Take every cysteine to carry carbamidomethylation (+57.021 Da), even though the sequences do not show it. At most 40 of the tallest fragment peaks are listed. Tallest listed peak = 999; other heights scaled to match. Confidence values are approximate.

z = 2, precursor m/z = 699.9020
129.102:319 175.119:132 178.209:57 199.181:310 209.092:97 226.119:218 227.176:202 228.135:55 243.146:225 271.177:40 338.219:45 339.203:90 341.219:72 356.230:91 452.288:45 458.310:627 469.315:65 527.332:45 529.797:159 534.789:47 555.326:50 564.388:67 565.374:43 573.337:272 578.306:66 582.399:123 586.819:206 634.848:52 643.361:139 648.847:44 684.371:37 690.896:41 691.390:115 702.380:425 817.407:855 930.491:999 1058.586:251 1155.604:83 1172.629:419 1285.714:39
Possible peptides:
  ILNKLDEN[Deamidated]GIIR - 99%
Elemental formula: C61H107N17O20 | Precursor error: +1.2 ppm | Intensity explained: 86% | Measured neutral mass: 1397.789 Da
Interpreted peaks:
y1: 175.119
a2: 199.181
b2: 227.176
int(LN): 228.135
int(NK): 243.146
y2-NH3: 271.177
b3: 341.219
int(LNK): 356.230
b4-NH3: 452.288
y4: 458.310
b4: 469.315
y9(2+): 529.797
b5-H2O: 564.388
b5-NH3: 565.374
y5: 573.337
y10-NH3(2+): 578.306
b5: 582.399
y10(2+): 586.819
y11-NH3(2+): 634.848
y11(2+): 643.361
y6-H2O: 684.371
parent-H2O(2+): 690.896
parent-NH3(2+): 691.390
y6: 702.380
y7: 817.407
y8: 930.491
y9: 1058.586
y10-NH3: 1155.604
y10: 1172.629
y11: 1285.714

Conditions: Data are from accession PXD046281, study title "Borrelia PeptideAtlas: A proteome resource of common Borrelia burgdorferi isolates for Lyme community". The sample was obtained from Borreliella burgdorferi.